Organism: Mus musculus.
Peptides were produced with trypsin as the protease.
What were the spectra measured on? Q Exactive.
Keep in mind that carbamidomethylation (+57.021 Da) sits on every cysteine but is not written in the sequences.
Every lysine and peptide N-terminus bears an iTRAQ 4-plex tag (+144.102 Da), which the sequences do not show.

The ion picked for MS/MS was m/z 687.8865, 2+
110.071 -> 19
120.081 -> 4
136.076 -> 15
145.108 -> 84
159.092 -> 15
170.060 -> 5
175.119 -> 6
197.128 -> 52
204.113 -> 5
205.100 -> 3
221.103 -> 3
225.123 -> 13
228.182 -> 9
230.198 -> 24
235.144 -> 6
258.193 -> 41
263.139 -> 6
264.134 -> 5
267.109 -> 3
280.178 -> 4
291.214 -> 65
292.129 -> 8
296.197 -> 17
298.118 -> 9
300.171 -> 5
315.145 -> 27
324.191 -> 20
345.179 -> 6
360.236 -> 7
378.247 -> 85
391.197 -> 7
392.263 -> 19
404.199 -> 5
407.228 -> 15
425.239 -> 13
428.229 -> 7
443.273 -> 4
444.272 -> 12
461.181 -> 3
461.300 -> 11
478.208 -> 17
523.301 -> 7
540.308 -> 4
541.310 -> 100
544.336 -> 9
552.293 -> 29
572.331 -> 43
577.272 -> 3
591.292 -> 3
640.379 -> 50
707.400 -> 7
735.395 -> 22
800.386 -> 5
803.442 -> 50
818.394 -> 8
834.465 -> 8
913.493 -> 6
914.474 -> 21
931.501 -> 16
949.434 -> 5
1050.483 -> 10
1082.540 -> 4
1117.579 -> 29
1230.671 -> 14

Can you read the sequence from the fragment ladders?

The precursor's neutral mass is 1373.758 Da, given m/z 687.8865 and charge 2+.

y series, C-terminal end first, starting from the mass of water plus a proton (19.018):
y1 291.214: +272.196 = K(+144.10)
y2 378.247: +87.033 = S
y3 541.310: +163.063 = Y
y4 640.379: +99.069 = V
y5 803.442: +163.063 = Y
y6 931.501: +128.059 = Q
y7 1117.579: +186.078 = W
Gap from the last y ion to MH+: 257.19 = L/I with the terminal +144.10

b ladder, read from the N-terminal end, beginning with a proton (1.007):
b1 258.193: +257.186 = L/I with the terminal +144.10
b2 444.272: +186.079 = W
b3 572.331: +128.059 = Q
b4 735.395: +163.064 = Y
b5 834.465: +99.070 = V
Difference between MH+ less water and the last b ion: 522.29 = a gap that this step does not resolve

Spectrum assigned to IWQYVYSK (calc. 1373.759 Da). Note that the steps do not separate L from I.

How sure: 0.99
Ion assignments:
291.214  y1
378.247  y2
541.310  y3
640.379  y4
803.442  y5
931.501  y6
1117.579  y7
258.193  b1
444.272  b2
572.331  b3
735.395  b4
834.465  b5
360.236  y2-H2O
523.301  y3-H2O
913.493  y6-H2O
914.474  y6-NH3
230.198  a1
544.336  a3
707.400  a4
235.144  internal YV-CO
263.139  internal YV
264.134  internal QY-CO
292.129  internal QY
315.145  internal WQ
391.197  internal QYV
478.208  internal WQY
136.076  immonium Y
159.092  immonium W
145.108  cleaved tag